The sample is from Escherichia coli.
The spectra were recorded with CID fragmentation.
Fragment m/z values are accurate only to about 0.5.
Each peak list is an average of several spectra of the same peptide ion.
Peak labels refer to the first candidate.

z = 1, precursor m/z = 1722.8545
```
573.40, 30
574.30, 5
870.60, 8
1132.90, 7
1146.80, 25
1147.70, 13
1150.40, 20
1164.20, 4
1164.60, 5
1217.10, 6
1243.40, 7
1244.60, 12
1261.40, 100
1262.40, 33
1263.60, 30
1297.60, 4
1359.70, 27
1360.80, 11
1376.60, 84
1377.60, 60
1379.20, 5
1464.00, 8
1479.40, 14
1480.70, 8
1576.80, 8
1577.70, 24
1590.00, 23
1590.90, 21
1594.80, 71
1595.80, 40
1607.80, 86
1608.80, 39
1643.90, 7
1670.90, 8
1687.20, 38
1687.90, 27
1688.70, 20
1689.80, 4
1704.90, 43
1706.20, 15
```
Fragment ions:
ion	m/z
b5+	573.40
b5+ isotope	574.30
b10+	1146.80
b10+ isotope	1147.70
y10+	1150.40
b11+	1261.40
b11+ isotope	1262.40
b12+	1376.60
b12+ isotope	1377.60
b14+	1576.80
y14+	1607.80
y14+ isotope	1608.80
precursor-H2O+	1704.90
Candidate: DRGEDALIIYDDLSK (95%)
Explained intensity: 55%
Species: Escherichia coli
Order not shown by the fragments: R2-D5, A6-Y10, L13-S14